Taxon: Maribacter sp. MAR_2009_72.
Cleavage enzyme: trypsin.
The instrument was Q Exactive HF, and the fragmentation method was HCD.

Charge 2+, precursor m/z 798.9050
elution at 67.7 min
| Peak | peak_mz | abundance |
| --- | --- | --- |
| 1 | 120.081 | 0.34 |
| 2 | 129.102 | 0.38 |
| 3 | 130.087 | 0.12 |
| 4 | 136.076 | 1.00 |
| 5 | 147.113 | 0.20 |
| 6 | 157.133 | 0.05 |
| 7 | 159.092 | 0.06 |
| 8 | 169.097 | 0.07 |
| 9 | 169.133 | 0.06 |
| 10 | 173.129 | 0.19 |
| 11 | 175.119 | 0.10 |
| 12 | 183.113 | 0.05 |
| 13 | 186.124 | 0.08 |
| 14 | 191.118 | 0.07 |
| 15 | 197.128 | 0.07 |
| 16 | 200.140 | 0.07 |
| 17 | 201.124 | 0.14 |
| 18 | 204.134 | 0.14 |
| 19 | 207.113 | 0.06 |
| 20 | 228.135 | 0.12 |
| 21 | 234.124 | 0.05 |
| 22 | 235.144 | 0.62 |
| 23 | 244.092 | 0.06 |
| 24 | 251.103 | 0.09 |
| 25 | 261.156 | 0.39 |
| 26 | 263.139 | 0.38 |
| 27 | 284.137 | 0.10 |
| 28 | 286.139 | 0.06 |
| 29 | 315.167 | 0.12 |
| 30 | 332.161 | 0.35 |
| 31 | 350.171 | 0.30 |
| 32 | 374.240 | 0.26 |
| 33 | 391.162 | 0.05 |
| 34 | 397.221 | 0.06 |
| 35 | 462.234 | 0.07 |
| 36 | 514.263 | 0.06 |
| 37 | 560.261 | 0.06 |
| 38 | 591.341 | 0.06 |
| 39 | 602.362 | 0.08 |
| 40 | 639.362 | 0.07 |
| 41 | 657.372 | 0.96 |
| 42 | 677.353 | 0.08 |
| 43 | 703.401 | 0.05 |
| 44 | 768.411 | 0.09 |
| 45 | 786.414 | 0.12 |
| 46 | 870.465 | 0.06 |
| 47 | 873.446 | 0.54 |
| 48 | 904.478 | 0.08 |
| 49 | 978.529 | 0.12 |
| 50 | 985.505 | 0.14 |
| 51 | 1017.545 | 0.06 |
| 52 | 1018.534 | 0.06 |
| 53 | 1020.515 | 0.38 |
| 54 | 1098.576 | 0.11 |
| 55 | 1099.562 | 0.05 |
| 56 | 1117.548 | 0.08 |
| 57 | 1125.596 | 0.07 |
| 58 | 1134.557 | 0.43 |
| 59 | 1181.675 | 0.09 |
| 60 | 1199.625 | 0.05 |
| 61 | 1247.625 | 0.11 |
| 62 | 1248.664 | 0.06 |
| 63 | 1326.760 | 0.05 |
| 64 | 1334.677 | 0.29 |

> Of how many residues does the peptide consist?
It has 14 residues.

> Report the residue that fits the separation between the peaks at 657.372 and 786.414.
The spacing of 129.042 matches glutamate (E), whose residue mass is 129.043.

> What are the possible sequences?
1. VYSLNFSEPWLGGK, confident

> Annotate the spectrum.
136.076 imm. Y, 657.372 y6, 235.144 a2, 873.446 y8, 1134.557 y10, 261.156 y3, 129.102 y1-H2O, 263.139 b2, 1020.515 y9, 332.161 b3-H2O, 120.081 imm. F, 350.171 b3, 1334.677 y12, 374.240 y4, 147.113 y1, 173.129 internal SL-CO, 201.124 internal SL, 204.134 y2, 130.087 y1-NH3, 315.167 internal SLN, 786.414 y7, 228.135 internal LN, 284.137 internal PW, 251.103 internal YS, 768.411 y7-H2O, 186.124 y2-H2O, 462.234 internal SLNF, 200.140 internal LN-CO, 397.221 internal PWL, 159.092 imm. W, 183.113 internal SL-H2O

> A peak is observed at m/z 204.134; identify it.
The signal at m/z 204.134 is annotated y2: the last 2 residues (GK), charge 1+.